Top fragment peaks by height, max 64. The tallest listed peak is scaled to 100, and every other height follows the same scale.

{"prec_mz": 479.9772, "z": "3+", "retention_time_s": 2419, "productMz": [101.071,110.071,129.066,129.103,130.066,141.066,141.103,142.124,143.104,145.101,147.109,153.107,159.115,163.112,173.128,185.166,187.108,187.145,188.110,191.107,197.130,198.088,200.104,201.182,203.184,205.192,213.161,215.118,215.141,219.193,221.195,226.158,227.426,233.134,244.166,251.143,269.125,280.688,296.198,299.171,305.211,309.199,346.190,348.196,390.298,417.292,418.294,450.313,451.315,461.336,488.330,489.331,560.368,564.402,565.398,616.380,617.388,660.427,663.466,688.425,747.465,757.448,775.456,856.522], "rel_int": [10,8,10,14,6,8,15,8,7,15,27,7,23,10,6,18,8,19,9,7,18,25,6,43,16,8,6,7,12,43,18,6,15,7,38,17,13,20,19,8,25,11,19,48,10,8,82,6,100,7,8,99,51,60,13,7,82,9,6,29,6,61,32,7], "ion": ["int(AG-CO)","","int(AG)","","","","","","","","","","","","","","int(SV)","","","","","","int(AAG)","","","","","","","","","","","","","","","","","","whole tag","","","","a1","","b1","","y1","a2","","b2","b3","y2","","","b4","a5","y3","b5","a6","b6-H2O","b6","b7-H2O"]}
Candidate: (itraq8)-LAAGASVLK(itraq8), 0.99
Modified residues: an iTRAQ 8-plex tag on the N-terminus and an iTRAQ 8-plex tag on K9
Elemental formula: C51[13C]14H116N16[15N]2O17
Precursor mass error: -5.5 ppm
Matched intensity: 51%
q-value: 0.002
Neutral mass: 1436.910 Da

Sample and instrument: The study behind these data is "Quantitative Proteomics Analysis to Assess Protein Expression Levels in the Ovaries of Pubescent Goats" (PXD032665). Sample: Capra hircus. Sample conditions: strain: Anhui white goat; material: ovary; itraq mix: prepubertal and pubertal ovaries. The proteins were cleaved with trypsin. Data acquired on Q Exactive HF.